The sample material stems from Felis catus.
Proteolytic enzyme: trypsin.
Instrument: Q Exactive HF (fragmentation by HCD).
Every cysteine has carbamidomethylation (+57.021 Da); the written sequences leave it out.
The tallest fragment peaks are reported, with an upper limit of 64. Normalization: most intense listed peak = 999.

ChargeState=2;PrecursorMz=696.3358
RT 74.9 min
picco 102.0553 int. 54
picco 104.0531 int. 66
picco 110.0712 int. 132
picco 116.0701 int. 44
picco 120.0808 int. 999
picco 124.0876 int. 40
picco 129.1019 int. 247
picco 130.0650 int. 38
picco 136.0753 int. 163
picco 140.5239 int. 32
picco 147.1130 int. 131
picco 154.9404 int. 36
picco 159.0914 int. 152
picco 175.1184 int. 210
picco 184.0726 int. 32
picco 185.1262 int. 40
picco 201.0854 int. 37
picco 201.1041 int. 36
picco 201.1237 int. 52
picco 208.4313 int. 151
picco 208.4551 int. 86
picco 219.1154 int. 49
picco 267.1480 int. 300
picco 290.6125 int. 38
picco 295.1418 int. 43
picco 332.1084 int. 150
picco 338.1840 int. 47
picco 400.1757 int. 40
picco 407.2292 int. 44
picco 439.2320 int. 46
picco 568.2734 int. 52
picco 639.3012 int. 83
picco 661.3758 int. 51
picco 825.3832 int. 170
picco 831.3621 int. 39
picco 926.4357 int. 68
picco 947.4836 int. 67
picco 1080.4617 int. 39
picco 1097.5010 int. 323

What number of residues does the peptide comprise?
It contains 11 residues.

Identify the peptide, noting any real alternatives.
FFGNTWAETYR - 0.90

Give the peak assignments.
175.1184 = y1, 338.1840 = y2, 439.2320 = y3, 568.2734 = y4, 639.3012 = y5, 825.3832 = y6, 926.4357 = y7, 1097.5010 = y9, 295.1418 = b2, 1080.4617 = y9-NH3, 267.1480 = a2, 201.0854 = internal-AE, 102.0553 = imm E, 120.0808 = imm F, 136.0753 = imm Y, 159.0914 = imm W

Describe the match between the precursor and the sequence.
Calculation gives m/z 696.3226, hence an error of +19.0 ppm.

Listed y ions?
y1, y2, y3, y4, y5, y6, y7 and y9.